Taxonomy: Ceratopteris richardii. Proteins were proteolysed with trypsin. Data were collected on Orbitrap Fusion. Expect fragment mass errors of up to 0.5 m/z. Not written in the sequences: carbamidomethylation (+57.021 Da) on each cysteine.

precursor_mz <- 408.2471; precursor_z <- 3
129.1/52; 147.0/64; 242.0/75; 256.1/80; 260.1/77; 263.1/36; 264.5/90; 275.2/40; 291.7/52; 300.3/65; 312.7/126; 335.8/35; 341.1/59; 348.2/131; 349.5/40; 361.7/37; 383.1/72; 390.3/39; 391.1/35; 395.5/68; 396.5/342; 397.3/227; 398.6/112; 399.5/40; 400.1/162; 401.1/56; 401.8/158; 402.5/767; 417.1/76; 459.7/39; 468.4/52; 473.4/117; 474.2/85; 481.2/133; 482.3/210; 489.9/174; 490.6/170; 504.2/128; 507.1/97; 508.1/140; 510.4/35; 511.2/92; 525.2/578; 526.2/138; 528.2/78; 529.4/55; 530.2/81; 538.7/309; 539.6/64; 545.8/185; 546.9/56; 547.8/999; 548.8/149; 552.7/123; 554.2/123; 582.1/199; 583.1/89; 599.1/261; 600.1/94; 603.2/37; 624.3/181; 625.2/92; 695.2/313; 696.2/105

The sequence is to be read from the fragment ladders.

Precursor m/z 408.2471, charge 3+, neutral mass 1221.719 Da.

y fragments, read from the C-terminus, starting with one water and one proton (19.018):
y1 147.0: +128.0 = K/Q
y2 260.1: +113.1 = L/I
y3 397.3: +137.2 = H
y4 525.2: +127.9 = K/Q
y5 624.3: +99.1 = V
y6 695.2: +70.9 = A
The last y ion falls 527.5 short of MH+, which corresponds to an unassigned stretch

b ions: N-terminus first, starting mass one proton (1.007):
b(n) 400.1: +399.1 = an unassigned stretch
b(n) 528.2: +128.1 = K/Q
b(n) 599.1: +70.9 = A

These singly charged ions give only part of the sequence: <399.1>(K/Q)AV(K/Q)HL(K/Q). Mass does not tell L from I, so L stands for either.

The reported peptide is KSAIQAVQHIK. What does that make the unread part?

Gap 399.1 -> KSAI (399.248)
The peptide's calculated mass is 1221.719 Da.

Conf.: 0.99
Interpreted peaks: 147.0 = y1 | 242.0 = y2-H2O | 260.1 = y2 | 264.5 = b5^2 | 300.3 = b6^2 | 312.7 = y5^2 | 348.2 = y6^2 | 383.1 = b4-NH3 | 397.3 = y3 | 400.1 = b4 | 401.1 = b4 isotope | 402.5 = parent-H2O^3 | 482.3 = b9^2 | 504.2 = y9^2 | 507.1 = y4-H2O | 508.1 = y4-NH3 | 525.2 = y4 | 526.2 = y4 isotope | 528.2 = b5 | 538.7 = b10^2 | 547.8 = y10^2 | 599.1 = b6 | 600.1 = b6 isotope | 624.3 = y5 | 625.2 = y5 isotope | 695.2 = y6 | 696.2 = y6 isotope